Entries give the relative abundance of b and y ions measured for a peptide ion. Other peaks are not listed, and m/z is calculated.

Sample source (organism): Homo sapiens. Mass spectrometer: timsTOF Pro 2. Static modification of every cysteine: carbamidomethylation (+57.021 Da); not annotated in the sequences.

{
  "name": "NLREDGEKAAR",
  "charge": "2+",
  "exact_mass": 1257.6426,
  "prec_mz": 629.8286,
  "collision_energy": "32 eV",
  "mz_array": [1084.538, 942.464, 875.422, 814.369, 746.379, 685.326, 631.352, 628.305, 513.278, 445.288, 384.235],
  "intensity_array": [15, 32, 18, 91, 16, 15, 84, 100, 63, 16, 47],
  "label": ["b10", "b8", "y8", "b7", "y7", "b6", "y6", "b5", "b4", "y4", "b3"]
}

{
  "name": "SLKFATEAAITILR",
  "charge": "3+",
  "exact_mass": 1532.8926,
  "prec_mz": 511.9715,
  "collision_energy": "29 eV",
  "mz_array": [919.488, 848.451, 777.414, 757.493, 686.456, 667.396, 648.372, 615.419, 603.348, 502.335, 476.287, 401.287, 389.211, 329.218],
  "intensity_array": [36, 8, 14, 34, 42, 36, 21, 58, 36, 100, 15, 31, 66, 8],
  "label": ["b9", "b8", "b7", "y7", "y6", "y12++", "b6", "y5", "y11++", "y4", "b4", "y3", "b7++", "b3"]
}

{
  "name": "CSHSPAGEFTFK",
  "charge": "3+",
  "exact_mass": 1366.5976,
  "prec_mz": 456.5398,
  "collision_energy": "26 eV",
  "mz_array": [896.451, 728.361, 697.272, 569.214, 395.229, 385.129, 294.181],
  "intensity_array": [29, 47, 68, 35, 14, 13, 100],
  "label": ["y8", "y6", "b7", "b5", "y3", "b3", "y2"]
}

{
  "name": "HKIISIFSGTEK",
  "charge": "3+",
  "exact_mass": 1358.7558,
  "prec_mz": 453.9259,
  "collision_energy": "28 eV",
  "mz_array": [868.441, 781.409, 692.445, 668.325, 579.361, 521.257, 492.329, 434.225, 379.245, 377.203, 276.155, 266.161],
  "intensity_array": [23, 25, 53, 30, 45, 76, 9, 100, 25, 53, 44, 46],
  "label": ["y8", "y7", "b6", "y6", "b5", "y5", "b4", "y4", "b3", "y3", "y2", "b2"]
}

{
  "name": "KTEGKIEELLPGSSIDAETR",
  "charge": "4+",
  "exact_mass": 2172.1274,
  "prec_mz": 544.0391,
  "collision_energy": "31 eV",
  "mz_array": [1028.562, 878.421, 815.420, 791.389, 786.436, 704.357, 694.357, 657.393, 591.273, 571.327, 544.309, 514.785, 476.246, 468.225, 405.209, 276.167],
  "intensity_array": [36, 11, 26, 12, 11, 43, 61, 32, 97, 11, 46, 45, 90, 26, 100, 84],
  "label": ["b9", "y8", "y15++", "y7", "b7", "y6", "y13++", "b6", "y5", "b10++", "b5", "b9++", "y4", "y9++", "y3", "y2"]
}

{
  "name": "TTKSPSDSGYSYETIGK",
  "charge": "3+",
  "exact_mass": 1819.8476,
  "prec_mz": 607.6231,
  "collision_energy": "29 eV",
  "mz_array": [1219.548, 1024.458, 1017.489, 960.467, 861.395, 797.404, 717.341, 710.372, 702.320, 602.314, 547.309, 418.266],
  "intensity_array": [61, 14, 73, 34, 60, 100, 39, 37, 31, 66, 14, 16],
  "label": ["y11", "b10", "y9", "y8", "b9", "y7", "b7", "y6", "y13++", "b6", "y5", "y4"]
}

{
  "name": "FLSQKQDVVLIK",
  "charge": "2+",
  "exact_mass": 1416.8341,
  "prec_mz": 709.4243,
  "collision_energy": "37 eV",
  "mz_array": [1158.652, 1157.689, 1045.568, 946.499, 942.598, 814.503, 604.345, 571.418, 472.349, 373.281, 260.197],
  "intensity_array": [73, 99, 45, 39, 14, 100, 72, 16, 15, 36, 54],
  "label": ["b10", "y10", "b9", "b8", "y8", "y7", "b5", "y5", "y4", "y3", "y2"]
}

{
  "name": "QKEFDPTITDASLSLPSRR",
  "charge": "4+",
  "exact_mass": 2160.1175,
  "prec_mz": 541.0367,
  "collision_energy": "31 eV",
  "mz_array": [1202.649, 1101.601, 915.537, 872.444, 745.352, 715.421, 708.894, 658.370, 648.299, 628.389, 601.828, 551.304, 533.272, 515.305, 493.791, 480.245, 414.756, 386.203, 373.179, 258.156],
  "intensity_array": [22, 10, 26, 23, 20, 23, 31, 19, 31, 11, 59, 44, 29, 100, 84, 63, 64, 45, 36, 55],
  "label": ["y11", "y10", "y8", "b16++", "b6", "y6", "y13++", "y12++", "b5", "y5", "y11++", "y10++", "b4", "y4", "y9++", "b8++", "y7++", "b3", "b6++", "y4++"]
}

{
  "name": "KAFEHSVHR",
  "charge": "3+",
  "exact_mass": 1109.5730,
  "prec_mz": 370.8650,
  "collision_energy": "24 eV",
  "mz_array": [764.380, 700.341, 635.337, 498.278, 491.746, 456.228, 411.246, 312.178],
  "intensity_array": [37, 21, 9, 26, 56, 9, 59, 100],
  "label": ["y6", "b6", "y5", "y4", "y8++", "y7++", "y3", "y2"]
}